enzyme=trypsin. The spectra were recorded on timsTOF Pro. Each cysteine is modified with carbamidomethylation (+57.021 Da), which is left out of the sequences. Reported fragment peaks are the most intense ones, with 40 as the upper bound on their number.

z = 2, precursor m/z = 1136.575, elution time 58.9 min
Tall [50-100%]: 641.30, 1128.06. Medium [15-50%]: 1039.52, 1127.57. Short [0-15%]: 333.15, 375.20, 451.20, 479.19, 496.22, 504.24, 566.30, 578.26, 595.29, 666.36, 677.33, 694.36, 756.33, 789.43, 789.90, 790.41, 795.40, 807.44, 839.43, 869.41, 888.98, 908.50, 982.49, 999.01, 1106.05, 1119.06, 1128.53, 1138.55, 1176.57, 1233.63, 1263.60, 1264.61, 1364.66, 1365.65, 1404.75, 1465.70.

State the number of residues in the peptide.
20 residues in total.

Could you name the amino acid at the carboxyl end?
That is arginine (R).

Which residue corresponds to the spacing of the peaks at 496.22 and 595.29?
The gap is 99.07, which matches valine (V), residue mass 99.07.

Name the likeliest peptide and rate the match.
QFGYVVLTTSHGILDHEEAR
Est. probability: 99%

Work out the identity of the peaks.
1128.06 = precursor-NH3²⁺, 641.30 = y5, 1127.57 = precursor-H2O²⁺, 1039.52 = y9, 694.36 = b6, 869.41 = y7, 807.44 = b7, 595.29 = b5, 578.26 = b5-NH3, 756.33 = y6, 496.22 = b4, 999.01 = y18²⁺, 1365.65 = y12 isotope, 1465.70 = y13, 677.33 = b6-NH3, 1264.61 = y11 isotope, 504.24 = y4, 1364.66 = y12, 839.43 = y15²⁺, 479.19 = b4-NH3, 375.20 = y3, 789.90 = y14²⁺, 888.98 = y16²⁺, 1263.60 = y11, 666.36 = a6, 982.49 = y8, 908.50 = b8, 1233.63 = b11, 790.41 = b7-NH3, 789.43 = b7-H2O, 1176.57 = y10, 333.15 = b3

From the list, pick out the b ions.
b3, b4, b5, b6, b7, b8 and b11.

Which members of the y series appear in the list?
y3, y4, y5, y6, y7, y8, y9, y10, y11, y12, y13, y14, y15, y16 and y18.

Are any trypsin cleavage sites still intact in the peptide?
None.